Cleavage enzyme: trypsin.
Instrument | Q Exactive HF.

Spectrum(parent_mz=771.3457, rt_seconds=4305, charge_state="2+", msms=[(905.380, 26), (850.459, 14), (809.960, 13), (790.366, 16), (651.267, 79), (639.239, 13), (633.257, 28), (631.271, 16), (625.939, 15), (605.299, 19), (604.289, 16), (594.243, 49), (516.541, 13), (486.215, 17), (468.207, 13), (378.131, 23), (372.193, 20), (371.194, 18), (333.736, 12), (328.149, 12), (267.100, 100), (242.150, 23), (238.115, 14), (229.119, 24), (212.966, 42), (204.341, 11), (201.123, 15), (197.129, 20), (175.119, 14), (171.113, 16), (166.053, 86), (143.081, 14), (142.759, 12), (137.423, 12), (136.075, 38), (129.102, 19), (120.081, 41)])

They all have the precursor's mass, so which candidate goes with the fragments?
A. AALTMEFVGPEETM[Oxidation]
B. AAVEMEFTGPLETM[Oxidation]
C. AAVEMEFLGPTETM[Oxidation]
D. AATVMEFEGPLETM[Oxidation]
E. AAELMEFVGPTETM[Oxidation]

Final answer: C, AAVEMEFLGPTETM[Oxidation]. b and y ion matches: 3 for A, 6 for B, 8 for C, 3 for D and 5 for E.

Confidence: firm, 99%
Annotated peaks: {"imm(F)": 120.081, "b2": 143.081, "y1": 166.053, "internal-AV": 171.113, "internal-VE-CO": 201.123, "internal-VE": 229.119, "b3": 242.150, "y2": 267.100, "internal-PTE": 328.149, "b4": 371.194, "y3-H2O": 378.131, "y5": 594.243, "b6": 631.271, "y6-H2O": 633.257, "y6": 651.267}